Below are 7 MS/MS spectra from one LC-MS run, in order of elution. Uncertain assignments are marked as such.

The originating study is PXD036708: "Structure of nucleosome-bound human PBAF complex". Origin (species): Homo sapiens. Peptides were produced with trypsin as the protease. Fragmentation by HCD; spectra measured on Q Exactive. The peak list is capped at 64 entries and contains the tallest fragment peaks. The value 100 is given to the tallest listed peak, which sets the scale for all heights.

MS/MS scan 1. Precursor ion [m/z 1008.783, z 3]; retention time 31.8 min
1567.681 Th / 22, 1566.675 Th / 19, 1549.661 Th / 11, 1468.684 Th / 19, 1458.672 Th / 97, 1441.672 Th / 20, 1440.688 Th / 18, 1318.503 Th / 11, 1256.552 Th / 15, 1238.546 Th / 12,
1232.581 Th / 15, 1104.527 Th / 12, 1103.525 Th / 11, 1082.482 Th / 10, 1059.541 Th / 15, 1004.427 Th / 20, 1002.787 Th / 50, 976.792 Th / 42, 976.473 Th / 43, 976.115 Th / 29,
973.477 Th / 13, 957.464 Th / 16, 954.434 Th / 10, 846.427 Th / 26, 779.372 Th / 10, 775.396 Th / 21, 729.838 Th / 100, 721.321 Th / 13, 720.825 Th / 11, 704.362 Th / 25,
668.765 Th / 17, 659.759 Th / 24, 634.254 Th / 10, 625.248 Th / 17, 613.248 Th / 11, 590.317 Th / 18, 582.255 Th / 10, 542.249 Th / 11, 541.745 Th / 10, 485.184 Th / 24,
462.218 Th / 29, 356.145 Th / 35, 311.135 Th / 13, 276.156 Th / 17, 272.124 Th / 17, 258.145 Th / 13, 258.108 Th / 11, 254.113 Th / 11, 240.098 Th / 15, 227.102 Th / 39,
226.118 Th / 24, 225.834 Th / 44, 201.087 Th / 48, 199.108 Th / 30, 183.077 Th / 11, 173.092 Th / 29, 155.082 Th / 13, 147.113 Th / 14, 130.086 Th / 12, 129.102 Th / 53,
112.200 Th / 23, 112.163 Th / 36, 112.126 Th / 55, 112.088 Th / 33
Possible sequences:
1) EAAEQAERS[+79.9663]QSSIVPEEEQAANKGEEK (leaning, 70%)
2) EAAEQAERSQS[+79.9663]SIVPEEEQAANKGEEK (doubtful, 10%)
3) none of these (doubtful, 20%)
Protein: SWI/SNF-related matrix-associated actin-dependent regulator of chromatin subfamily E member 1 (SMARCE1, Q969G3); Protein's organism: Homo sapiens
What each peak is (top candidate): 729.838 is y13²⁺, 1458.672 is y13, 129.102 is y1-H2O, 1002.787 is parent-H2O³⁺, 201.087 is b2, 227.102 is PE internal, 356.145 is PEE internal, 112.088 is Imm-R-NH3, 199.108 is PE-CO internal, 462.218 is y4, 173.092 is a2, 976.115 is parent-H3PO4³⁺, 846.427 is y8, 704.362 is y6, 485.184 is PEEE internal, 1567.681 is b14 isotope, 775.396 is y7, 1468.684 is b14-H3PO4, 1566.675 is b14, 590.317 is y5, 276.156 is y2, 625.248 is b11-H2O²⁺, 272.124 is b3, 668.765 is b12-H2O²⁺, 957.464 is y9-NH3, 1232.581 is y11, 1256.552 is b12-H3PO4, 240.098 is EQ-H2O internal, 147.113 is y1, 258.145 is y2-H2O, 721.321 is y13-NH3²⁺, 1104.527 is y10 isotope, 130.086 is y1-NH3, 720.825 is y13-H2O²⁺, 183.077 is b2-H2O, 254.113 is b3-H2O, 542.249 is b10-H3PO4²⁺ isotope, 1103.525 is y10, 258.108 is EQ internal, 1549.661 is b14-NH3, 613.248 is PEEEQ internal, 779.372 is y14²⁺, 541.745 is b10-H3PO4²⁺, 954.434 is b9-H3PO4, 1082.482 is b10-H3PO4, 582.255 is b6-H2O, 634.254 is b11²⁺

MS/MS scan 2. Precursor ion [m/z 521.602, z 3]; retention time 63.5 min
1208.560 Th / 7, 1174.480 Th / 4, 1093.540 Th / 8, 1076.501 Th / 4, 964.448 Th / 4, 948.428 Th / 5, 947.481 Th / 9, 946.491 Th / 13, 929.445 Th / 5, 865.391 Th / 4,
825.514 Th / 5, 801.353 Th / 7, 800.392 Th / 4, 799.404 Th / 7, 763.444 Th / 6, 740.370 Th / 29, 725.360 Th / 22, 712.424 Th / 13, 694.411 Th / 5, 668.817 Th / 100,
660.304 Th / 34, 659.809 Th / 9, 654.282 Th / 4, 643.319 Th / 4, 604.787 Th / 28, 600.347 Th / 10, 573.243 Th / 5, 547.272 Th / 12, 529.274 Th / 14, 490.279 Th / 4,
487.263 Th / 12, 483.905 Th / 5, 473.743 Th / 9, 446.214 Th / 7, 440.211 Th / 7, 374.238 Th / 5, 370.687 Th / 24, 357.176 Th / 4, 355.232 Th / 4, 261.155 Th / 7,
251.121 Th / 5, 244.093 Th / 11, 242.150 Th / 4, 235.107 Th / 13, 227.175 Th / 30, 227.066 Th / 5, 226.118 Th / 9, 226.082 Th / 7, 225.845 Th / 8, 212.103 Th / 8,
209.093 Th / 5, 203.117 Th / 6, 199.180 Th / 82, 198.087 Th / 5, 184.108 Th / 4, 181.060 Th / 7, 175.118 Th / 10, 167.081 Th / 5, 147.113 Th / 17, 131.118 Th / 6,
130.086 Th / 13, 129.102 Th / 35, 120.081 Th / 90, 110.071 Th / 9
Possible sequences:
1) LLQDFFN[-17.0265]GRDLNK (leaning, 70%)
2) none of these (doubtful, 30%)
What each peak is: 668.817 is y11²⁺, 120.081 is Imm-F, 199.180 is a2, 129.102 is y1-H2O, 660.304 is y11-NH3²⁺, 227.175 is b2, 604.787 is y10²⁺, 725.360 is y12²⁺, 147.113 is y1, 130.086 is y1-NH3, 547.272 is y9²⁺, 244.093 is QD internal, 473.743 is y8²⁺, 659.809 is y11-H2O²⁺, 1093.540 is y9, 261.155 is y2, 799.404 is y7, 1208.560 is y10, 446.214 is y11³⁺, 929.445 is y8-NH3, 483.905 is y12³⁺, 374.238 is y3, 355.232 is b3, 643.319 is b11-NH3²⁺, 242.150 is LQ internal, 357.176 is LQD internal

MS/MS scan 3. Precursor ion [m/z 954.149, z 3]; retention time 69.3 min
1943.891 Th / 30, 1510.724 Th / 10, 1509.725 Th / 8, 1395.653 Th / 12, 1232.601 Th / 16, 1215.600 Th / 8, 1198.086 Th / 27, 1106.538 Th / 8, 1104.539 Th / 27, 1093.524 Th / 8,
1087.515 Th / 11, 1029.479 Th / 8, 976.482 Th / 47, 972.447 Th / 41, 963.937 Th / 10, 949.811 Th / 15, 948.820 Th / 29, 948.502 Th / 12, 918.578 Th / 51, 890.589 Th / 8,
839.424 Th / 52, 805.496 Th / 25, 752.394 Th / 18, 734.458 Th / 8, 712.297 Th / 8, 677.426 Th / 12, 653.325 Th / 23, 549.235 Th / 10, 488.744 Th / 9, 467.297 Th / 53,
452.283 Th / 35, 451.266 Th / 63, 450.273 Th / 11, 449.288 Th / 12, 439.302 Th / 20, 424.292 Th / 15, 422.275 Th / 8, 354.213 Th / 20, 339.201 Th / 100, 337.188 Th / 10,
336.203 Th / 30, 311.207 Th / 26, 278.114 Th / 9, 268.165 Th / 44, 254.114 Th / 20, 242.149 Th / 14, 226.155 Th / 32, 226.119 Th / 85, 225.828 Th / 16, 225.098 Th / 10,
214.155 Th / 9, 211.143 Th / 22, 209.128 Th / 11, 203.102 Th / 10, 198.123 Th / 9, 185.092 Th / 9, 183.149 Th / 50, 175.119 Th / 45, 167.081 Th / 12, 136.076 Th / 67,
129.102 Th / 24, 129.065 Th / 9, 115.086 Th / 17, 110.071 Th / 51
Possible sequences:
1) KLSTQDRPAAIHRSSC[+57.0215]FSLVQSSQR as its M+1 isotope (doubtful, 35%)
2) none of these (leaning, 65%)
What each peak is: 110.071 is Imm-H, 175.119 is y1, 311.207 is b3-H2O, 1215.600 is y21²⁺

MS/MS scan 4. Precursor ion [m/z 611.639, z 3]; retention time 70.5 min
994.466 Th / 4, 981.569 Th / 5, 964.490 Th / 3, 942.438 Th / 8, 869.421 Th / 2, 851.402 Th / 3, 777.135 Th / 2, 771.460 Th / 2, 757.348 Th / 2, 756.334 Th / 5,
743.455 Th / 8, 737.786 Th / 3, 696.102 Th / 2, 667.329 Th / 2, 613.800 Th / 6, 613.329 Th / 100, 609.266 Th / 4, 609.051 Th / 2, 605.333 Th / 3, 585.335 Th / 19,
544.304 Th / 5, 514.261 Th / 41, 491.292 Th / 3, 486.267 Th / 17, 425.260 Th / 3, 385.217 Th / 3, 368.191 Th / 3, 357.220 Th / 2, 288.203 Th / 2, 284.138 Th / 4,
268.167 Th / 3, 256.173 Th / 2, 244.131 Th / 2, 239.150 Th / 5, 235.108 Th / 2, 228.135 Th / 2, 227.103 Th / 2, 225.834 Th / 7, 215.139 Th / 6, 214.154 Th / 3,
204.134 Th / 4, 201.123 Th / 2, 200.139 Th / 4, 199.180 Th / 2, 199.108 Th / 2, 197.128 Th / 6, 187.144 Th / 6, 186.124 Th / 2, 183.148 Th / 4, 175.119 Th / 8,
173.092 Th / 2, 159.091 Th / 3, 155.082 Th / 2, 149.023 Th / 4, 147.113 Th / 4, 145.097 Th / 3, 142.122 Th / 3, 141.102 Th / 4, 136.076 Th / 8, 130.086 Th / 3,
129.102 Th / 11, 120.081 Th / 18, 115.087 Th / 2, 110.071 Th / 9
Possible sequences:
1) K[+57.0215]INMSGYILFSSEMR (doubtful, 15%)
2) KINM[+57.0215]SGYILFSSEMR (doubtful, 15%)
3) [+57.0215]-KINMSGYILFSSEMR (doubtful, 5%)
4) none of these (leaning, 65%)
What each peak is (top candidate): 120.081 is Imm-F, 136.076 is Imm-Y, 175.119 is y1, 756.334 is y6, 609.266 is y5, 141.102 is b2-H2O²⁺, 964.490 is b8, 851.402 is b7, 869.421 is y7

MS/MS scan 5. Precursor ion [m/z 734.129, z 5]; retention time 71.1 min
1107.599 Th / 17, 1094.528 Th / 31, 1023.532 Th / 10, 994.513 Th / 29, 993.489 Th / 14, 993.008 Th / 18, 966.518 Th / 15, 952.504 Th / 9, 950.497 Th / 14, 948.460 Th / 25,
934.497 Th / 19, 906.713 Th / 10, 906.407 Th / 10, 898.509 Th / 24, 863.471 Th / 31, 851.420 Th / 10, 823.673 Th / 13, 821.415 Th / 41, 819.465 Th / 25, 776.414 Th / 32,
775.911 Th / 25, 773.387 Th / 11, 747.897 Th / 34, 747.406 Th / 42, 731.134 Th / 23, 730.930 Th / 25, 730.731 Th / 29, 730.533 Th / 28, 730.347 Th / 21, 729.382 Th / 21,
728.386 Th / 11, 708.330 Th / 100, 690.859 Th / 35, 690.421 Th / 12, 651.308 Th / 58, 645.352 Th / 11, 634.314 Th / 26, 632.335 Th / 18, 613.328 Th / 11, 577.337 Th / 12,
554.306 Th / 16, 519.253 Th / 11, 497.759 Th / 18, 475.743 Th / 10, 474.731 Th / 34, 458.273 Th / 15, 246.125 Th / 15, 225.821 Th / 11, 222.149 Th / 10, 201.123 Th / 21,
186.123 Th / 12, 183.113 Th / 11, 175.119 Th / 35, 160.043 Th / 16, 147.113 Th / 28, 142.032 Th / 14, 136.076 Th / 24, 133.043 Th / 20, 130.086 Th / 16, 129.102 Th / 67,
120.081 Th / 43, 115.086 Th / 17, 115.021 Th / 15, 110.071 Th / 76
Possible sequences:
1) GKAESLIHC[+57.0215]SQC[+57.0215]ENSGHPSC[+57.0215]LDM[+15.9949]TMELVSMIK as its M+1 isotope (tentative, 55%)
2) none of these (tentative, 45%)
What each peak is: 110.071 is Imm-H, 129.102 is y1-H2O, 120.081 is b3-H2O²⁺, 147.113 is y1, 819.465 is y7, 133.043 is Imm-C(cam), 130.086 is y1-NH3, 950.497 is y8, 690.421 is y6, 186.123 is b2, 577.337 is y5

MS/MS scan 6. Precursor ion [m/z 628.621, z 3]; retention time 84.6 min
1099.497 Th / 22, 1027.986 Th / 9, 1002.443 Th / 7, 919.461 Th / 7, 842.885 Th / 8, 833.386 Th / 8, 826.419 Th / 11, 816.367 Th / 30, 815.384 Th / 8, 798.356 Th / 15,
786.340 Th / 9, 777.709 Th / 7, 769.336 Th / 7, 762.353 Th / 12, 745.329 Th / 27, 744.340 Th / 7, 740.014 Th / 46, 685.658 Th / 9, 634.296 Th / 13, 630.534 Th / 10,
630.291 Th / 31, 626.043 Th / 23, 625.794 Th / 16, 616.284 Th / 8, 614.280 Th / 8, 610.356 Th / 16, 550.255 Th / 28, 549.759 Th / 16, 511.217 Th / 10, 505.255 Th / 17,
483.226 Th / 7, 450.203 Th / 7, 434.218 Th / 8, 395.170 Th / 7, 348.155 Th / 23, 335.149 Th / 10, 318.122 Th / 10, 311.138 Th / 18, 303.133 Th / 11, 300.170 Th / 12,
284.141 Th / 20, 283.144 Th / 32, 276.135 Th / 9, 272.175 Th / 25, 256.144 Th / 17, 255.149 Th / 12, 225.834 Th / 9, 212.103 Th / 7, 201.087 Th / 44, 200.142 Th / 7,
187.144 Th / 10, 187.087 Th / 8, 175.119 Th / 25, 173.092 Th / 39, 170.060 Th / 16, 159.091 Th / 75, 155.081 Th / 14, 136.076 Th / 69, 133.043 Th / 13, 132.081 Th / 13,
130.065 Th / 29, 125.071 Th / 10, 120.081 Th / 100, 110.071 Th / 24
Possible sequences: no confident match

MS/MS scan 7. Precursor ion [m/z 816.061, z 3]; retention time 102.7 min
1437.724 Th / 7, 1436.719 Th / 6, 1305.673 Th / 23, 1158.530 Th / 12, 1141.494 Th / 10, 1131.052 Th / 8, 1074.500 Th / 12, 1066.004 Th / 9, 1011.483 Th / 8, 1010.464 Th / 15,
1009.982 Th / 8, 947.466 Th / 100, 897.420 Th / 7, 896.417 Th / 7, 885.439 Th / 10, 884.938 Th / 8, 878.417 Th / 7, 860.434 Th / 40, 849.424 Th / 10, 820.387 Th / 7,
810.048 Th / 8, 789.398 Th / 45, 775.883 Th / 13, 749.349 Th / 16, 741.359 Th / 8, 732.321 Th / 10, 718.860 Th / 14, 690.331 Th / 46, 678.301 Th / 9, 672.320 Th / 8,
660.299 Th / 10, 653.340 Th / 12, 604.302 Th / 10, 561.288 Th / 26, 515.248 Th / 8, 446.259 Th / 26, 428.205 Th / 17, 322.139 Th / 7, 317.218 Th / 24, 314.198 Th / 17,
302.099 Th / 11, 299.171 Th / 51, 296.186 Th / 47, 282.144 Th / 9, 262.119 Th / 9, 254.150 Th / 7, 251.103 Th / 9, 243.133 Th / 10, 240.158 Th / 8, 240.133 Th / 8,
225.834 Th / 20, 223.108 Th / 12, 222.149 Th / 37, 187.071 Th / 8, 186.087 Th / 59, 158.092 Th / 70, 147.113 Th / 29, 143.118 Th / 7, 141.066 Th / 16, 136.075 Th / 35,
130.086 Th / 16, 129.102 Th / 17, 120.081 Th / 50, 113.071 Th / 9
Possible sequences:
1) NALESYAFNM[+15.9949]KSVVSDEGLK[+43.0058]GK (doubtful, 20%)
2) NALESYAFNM[+15.9949]K[+43.0058]SVVSDEGLKGK (doubtful, 10%)
3) none of these (leaning, 70%)
What each peak is (top candidate): 158.092 is a2, 186.087 is b2, 299.171 is b3, 120.081 is Imm-F, 789.398 is y7, 136.075 is Imm-Y, 147.113 is y1, 428.205 is b4, 129.102 is y1-H2O, 130.086 is y1-NH3, 749.349 is b7, 1010.464 is b9, 718.860 is y13²⁺, 775.883 is y14²⁺, 223.108 is SY-CO internal, 1074.500 is y19²⁺, 302.099 is DEG internal, 660.299 is b6-H2O, 243.133 is LE internal, 849.424 is y15²⁺, 732.321 is b7-NH3, 885.439 is y16²⁺ isotope, 262.119 is FN internal, 251.103 is SY internal, 282.144 is b3-NH3, 678.301 is b6, 1066.004 is y19-NH3²⁺, 515.248 is b5, 1009.982 is y18²⁺, 810.048 is parent-H2O³⁺, 187.071 is EG internal, 884.938 is y16²⁺, 1131.052 is y20²⁺, 322.139 is SYA internal, 897.420 is b8 isotope, 1437.724 is y13 isotope, 878.417 is b8-H2O, 896.417 is b8, 820.387 is b15-H2O²⁺, 1436.719 is y13